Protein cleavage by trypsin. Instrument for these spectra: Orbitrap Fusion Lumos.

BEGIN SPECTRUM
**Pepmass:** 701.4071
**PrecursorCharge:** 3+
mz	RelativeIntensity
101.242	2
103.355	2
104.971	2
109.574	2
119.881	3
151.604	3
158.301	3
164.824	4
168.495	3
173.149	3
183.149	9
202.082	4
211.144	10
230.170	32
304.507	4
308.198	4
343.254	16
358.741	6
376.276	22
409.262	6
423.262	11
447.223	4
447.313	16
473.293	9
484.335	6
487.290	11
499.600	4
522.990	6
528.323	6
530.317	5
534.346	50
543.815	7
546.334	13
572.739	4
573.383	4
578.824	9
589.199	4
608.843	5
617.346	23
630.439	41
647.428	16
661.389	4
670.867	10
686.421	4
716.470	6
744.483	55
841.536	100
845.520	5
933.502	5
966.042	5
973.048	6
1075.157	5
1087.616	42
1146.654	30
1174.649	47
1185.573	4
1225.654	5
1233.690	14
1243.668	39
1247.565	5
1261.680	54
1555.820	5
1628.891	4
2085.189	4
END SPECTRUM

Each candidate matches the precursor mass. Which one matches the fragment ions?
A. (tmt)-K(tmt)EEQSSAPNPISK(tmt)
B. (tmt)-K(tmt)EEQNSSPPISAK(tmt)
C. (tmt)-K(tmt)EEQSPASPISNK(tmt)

Pick B, (tmt)-K(tmt)EEQNSSPPISAK(tmt). In terms of matched b and y ions, the counts are 6 for A, 14 for B and 6 for C.

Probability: 0.99
Peaks accounted for:
183.149,int. PI-CO
202.082,int. NS
211.144,int. PI
230.170,whole tag
308.198,int. PPI
358.741,b2++
376.276,y1
423.262,b3++
447.313,y2
487.290,b4++
534.346,y3
578.824,b6-H2O++
647.428,y4
670.867,b8-H2O++
716.470,b2
744.483,y5
841.536,y6
845.520,b3
1087.616,b5
1146.654,a6
1174.649,b6
1233.690,a7
1243.668,b7-H2O
1261.680,b7